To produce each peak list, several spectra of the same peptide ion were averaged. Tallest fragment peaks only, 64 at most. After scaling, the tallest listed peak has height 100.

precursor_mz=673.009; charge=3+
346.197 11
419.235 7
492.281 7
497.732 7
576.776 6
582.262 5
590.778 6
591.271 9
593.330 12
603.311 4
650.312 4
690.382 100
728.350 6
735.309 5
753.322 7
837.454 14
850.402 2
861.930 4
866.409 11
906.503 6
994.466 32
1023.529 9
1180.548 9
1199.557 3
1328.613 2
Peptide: FFYHSALQWFPTFGLR (prob. 99%)
Modifications: none | Theoretical neutral mass: 2016.0046 Da | Explained intensity: 82% | Backbone bonds with an ion: 8 of 15
Annotated peaks:
419.235	y_7++
492.281	y_4
497.732	b_8++
582.262	b_9-NH3++
590.778	b_9++
593.330	y_5
690.382	y_6
735.309	b_6-H2O
753.322	b_6
837.454	y_7
861.930	y_14++
866.409	b_7
994.466	b_8
1023.529	y_8
1180.548	b_9

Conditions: Taxonomy: Zea mays. How were the ions fragmented? By CID.